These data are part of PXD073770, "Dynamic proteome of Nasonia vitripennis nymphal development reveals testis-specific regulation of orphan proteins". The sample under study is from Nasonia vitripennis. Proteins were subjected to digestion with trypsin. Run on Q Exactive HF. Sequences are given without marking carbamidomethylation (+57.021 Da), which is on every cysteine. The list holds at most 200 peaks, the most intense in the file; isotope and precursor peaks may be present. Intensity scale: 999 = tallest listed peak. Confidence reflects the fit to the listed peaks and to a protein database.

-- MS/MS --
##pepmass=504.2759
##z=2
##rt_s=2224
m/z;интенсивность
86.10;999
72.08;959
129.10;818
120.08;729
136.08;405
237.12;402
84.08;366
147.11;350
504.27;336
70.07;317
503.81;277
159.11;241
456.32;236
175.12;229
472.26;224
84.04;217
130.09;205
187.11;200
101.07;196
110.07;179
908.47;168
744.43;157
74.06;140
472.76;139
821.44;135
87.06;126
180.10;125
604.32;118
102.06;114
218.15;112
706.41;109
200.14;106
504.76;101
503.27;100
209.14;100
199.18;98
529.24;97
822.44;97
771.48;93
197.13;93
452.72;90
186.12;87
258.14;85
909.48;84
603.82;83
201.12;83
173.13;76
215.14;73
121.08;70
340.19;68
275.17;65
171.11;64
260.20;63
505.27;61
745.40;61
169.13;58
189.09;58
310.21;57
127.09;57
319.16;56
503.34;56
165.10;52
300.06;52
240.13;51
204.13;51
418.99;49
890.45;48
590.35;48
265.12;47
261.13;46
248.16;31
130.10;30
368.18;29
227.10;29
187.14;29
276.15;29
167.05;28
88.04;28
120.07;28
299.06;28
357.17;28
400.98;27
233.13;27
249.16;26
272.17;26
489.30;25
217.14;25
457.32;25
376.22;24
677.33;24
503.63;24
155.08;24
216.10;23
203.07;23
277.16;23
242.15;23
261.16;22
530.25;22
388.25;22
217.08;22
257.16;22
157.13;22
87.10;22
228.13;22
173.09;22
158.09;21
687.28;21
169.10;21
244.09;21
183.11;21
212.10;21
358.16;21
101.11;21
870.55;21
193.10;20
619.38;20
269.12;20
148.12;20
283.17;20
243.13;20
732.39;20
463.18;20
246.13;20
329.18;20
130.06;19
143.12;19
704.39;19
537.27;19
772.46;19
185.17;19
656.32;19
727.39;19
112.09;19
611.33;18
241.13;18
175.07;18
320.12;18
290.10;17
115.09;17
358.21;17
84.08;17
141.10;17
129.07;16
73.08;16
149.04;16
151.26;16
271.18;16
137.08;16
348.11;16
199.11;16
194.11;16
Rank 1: VSDSYPVIK (very high)
Precursor mass error: +3.7 ppm
Bond coverage: 7 of 8
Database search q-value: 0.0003
Precursor neutral mass: 1006.537 Da
Residues the ladder does not order: P6-V7
Peaks accounted for: 147.11 y1, 260.20 y2, 456.32 y4, 619.38 y5, 706.41 y6, 821.44 y7, 908.47 y8, 187.11 b2, 129.10 y1-H2O, 130.09 y1-NH3, 169.10 b2-H2O, 159.11 a2, 504.27 parent++, 290.10 internal SDS, 310.21 internal PVI, 463.18 internal DSYP, 70.07 P immonium, 72.08 V immonium, 84.08 K-NH3 immonium, 86.10 L/I immonium, 88.04 D immonium, 101.11 K immonium, 136.08 Y immonium, 73.08 V immonium isotope, 87.10 L/I immonium isotope, 130.10 y1-H2O isotope, 137.08 Y immonium isotope, 148.12 y1 isotope, 457.32 y4 isotope, 822.44 y7 isotope, 909.48 y8 isotope
Another precursor seems to contribute: AKLETNFNTLQTK (3+, m/z 503.28): 200.14 b2, 248.16 y2, 376.22 y3, 489.30 y4, 590.35 y5, 704.39 y6